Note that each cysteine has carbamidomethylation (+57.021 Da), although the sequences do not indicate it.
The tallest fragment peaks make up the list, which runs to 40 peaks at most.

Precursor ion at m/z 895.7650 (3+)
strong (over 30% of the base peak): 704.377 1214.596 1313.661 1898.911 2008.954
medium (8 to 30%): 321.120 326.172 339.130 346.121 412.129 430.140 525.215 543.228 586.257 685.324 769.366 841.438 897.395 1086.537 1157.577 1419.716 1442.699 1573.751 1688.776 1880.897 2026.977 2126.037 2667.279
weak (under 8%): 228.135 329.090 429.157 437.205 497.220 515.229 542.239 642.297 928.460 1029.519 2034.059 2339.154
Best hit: QGCTIVQPLDMEVGAGTSHPMTSLR, high
Mods: only the fixed ones
Matched intensity: 83%
Bonds covered: 15 of 24
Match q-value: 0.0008
Source protein: Glycine--tRNA ligase alpha subunit (glyQ, A0A144S3Z5)
Location: 23-47
Taxon: Enterobacter cloacae
Observed mass: 2684.273 Da
Order taken from the database: Q1-C3, T4-I5, P8-L9, P20-R25
Fragment assignments: 704.377: y6, 841.438: y7, 928.460: y8, 1029.519: y9, 1086.537: y10, 1157.577: y11, 1214.596: y12, 1313.661: y13, 1442.699: y14, 1573.751: y15, 1688.776: y16, 1898.911: y18, 2026.977: y19, 2126.037: y20, 346.121: b3, 1880.897: y18-H2O, 2008.954: y19-H2O, 329.090: b3-NH3, 429.157: b4-H2O, 430.140: b4-NH3, 542.239: b5-H2O, 543.228: b5-NH3, 642.297: b6-NH3, 769.366: b7-H2O, 228.135: internal VQ, 326.172: internal PLD, 586.257: internal PLDME, 685.324: internal PLDMEV

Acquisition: The sample under study is from Enterobacter cloacae. Recorded for this sample: strain: ATCC 23355; material: cell lysate; extract: streptavidin enrichment of click-labelled proteins. Protease used: trypsin. Data were collected on Q Exactive Plus. Note that fragments of known charge are reported as if singly charged.